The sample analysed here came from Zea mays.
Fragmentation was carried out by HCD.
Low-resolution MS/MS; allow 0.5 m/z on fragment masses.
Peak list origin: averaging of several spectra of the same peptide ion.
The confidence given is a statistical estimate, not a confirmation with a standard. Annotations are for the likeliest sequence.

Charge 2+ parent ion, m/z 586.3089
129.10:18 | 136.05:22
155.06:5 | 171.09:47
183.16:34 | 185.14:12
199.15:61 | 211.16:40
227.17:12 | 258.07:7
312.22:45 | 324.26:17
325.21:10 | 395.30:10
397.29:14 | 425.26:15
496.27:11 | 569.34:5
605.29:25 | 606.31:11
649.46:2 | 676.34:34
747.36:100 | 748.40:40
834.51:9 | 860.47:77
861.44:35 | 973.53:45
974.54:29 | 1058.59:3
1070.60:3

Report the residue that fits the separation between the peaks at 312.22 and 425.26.
That is a gap of 113.04, so it matches leucine or isoleucine (L/I) (residue mass 113.08).

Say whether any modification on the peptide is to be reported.
No reportable modification.

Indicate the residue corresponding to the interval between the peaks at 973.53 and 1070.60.
The spacing comes out at 97.07. That corresponds to proline (P), residue mass 97.05.

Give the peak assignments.
a2 = 171.09, b2 = 199.15, b3 = 312.22, a4 = 397.29, b4 = 425.26, b5 = 496.27, y4 = 605.29, y4 isotope = 606.31, y5 = 676.34, y6 = 747.36, y6 isotope = 748.40, y7 = 860.47, y7 isotope = 861.44, y8 = 973.53, y8 isotope = 974.54, y9 = 1070.60

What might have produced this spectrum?
TPLLAAWEDR, probability 0.99

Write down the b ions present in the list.
b2, b3, b4 and b5.

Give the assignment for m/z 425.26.
The peak at m/z 425.26 comes from b4, that is, the first 4 residues (TPLL), charge 1+.